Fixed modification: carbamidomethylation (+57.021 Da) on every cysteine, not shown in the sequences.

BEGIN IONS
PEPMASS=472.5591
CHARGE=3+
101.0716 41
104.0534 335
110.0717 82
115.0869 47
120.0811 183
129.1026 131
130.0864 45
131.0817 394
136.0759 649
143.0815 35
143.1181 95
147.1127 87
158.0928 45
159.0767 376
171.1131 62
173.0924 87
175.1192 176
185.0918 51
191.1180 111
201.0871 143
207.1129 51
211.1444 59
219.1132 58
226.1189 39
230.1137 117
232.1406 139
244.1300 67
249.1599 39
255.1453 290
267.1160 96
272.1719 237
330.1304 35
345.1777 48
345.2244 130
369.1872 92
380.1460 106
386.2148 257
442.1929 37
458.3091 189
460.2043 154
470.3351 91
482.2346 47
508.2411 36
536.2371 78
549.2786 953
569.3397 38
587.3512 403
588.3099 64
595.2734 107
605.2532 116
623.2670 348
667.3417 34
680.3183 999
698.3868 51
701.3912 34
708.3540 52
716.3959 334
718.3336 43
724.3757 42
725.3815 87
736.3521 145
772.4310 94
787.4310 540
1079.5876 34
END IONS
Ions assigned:
* 175.1192 = y1+
* 272.1719 = y2+
* 386.2148 = y3+
* 549.2786 = y4+
* 680.3183 = y5+
* 244.1300 = b2+
* 345.1777 = b3+
* 173.0924 = b3++
* 460.2043 = b4+
* 623.2670 = b5+
* 736.3521 = b6+
* 158.0928 = y1-NH3+
* 255.1453 = y2-NH3+
* 369.1872 = y3-NH3+
* 226.1189 = b2-H2O+
* 442.1929 = b4-H2O+
* 605.2532 = b5-H2O+
* 595.2734 = a5+
* 708.3540 = a6+
* 380.1460 = int TDY
* 508.2411 = int KTDY
* 104.0534 = imm. M
* 136.0759 = imm. Y
What it could be:
1. DKTDYIMYNPR (prob. 0.99)
PTMs: none
Calculated monoisotopic mass: 1414.6551 Da
Share of listed intensity explained: 53%
Bonds covered: 9 of 10
Protein: ATP-dependent 6-phosphofructokinase (pfk, O15648)
Residues: 54-64
Organism: Trypanosoma brucei
Observed mass: 1414.655 Da

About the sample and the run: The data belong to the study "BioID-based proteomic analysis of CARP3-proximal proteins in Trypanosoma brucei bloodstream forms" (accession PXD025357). The sample is from Trypanosoma brucei. Digestion of the proteins employed trypsin. Mass spectrometer: Q Exactive. Note that fragments of known charge are reported as if singly charged.